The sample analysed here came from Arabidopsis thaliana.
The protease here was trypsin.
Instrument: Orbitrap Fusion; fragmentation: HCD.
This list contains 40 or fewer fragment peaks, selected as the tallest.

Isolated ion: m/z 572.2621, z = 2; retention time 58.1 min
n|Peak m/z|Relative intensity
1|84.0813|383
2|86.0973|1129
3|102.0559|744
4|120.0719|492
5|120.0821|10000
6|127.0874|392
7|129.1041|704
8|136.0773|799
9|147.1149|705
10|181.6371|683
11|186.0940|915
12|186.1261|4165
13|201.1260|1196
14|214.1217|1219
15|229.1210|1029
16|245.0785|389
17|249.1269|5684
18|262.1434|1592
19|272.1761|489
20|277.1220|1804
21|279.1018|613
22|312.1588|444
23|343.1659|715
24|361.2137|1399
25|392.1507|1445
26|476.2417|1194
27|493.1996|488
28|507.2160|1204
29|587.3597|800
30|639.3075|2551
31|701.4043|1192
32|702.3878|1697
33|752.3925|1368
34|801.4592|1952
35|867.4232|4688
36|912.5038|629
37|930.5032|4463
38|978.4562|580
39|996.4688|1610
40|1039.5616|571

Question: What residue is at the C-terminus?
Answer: The residue is lysine (K).

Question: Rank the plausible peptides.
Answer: FEDIYDVDK, 99%

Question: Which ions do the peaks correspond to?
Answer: {"y1": 147.1149, "y2": 262.1434, "y3": 361.2137, "y4": 476.2417, "y5": 639.3075, "y6": 752.3925, "y7": 867.4232, "y8": 996.4688, "b2": 277.1220, "b3": 392.1507, "y1-H2O": 129.1041, "y8-H2O": 978.4562, "a2": 249.1269, "internal DI-CO": 201.1260, "internal DI": 229.1210, "internal ED": 245.0785, "internal YD": 279.1018, "internal YDVD": 493.1996, "internal DIYD": 507.2160, "imm K-NH3": 84.0813, "imm L/I": 86.0973, "imm E": 102.0559, "imm F": 120.0821, "imm Y": 136.0773}

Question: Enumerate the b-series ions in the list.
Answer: b2 and b3.